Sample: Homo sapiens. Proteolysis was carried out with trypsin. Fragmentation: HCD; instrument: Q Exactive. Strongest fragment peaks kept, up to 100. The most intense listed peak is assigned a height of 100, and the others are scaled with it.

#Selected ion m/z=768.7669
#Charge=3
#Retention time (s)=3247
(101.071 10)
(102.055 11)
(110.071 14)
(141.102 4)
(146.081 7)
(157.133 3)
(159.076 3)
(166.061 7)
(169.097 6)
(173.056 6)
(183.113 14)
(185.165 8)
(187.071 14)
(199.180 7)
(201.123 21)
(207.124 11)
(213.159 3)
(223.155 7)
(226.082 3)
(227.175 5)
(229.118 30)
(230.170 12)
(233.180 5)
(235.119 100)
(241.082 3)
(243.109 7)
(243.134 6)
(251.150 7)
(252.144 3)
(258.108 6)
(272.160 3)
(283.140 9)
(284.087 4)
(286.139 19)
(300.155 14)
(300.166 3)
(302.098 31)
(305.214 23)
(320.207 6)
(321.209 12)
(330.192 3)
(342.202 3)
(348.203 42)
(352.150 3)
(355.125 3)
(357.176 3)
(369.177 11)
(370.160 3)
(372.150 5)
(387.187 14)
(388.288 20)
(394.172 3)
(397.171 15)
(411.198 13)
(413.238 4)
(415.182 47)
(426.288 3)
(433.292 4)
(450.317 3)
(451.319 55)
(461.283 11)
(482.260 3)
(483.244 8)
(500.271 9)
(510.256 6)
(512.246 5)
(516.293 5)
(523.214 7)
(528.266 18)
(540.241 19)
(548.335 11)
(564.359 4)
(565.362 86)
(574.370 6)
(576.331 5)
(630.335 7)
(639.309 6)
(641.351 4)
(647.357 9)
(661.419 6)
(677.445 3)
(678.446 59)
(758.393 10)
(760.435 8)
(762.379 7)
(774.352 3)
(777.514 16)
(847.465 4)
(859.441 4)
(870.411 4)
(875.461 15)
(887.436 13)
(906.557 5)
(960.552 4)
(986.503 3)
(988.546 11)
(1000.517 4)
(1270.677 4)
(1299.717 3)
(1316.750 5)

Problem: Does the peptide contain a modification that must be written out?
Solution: Yes. What should be reported: a TMTpro tag on K18.

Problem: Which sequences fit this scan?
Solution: LDGEIIPHIPANQEVLNK[TMTpro] (prob. 99%)

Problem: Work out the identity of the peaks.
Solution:
565.362  y2
678.446  y3
451.319  y1
415.182  b4
348.203  int. IPH
302.098  int. DGE
229.118  b2
305.214  whole tag
201.123  a2
286.139  b3
540.241  int. PANQE
528.266  b5
777.514  y4
875.461  b8
397.171  b4-H2O
300.155  int. GEI
110.071  immonium H
387.187  a4
411.198  int. PANQ
548.335  y2-NH3
461.283  int. IIPH
988.546  b9
102.055  immonium E
101.071  immonium Q
283.140  int. PAN
500.271  a5
630.335  int. PHIPAN
510.256  b5-H2O
661.419  y3-NH3
639.309  int. PANQEV
1316.750  y9
906.557  y5
516.293  int. PHIPA
372.150  int. NQE
960.552  a9
641.351  b6
413.238  int. GEII
847.465  a8
284.087  int. DGE-H2O
1270.677  b12
342.202  int. EVL
357.176  int. QEV
1299.717  y9-NH3

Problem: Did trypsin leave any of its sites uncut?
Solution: Missed cleavages: none.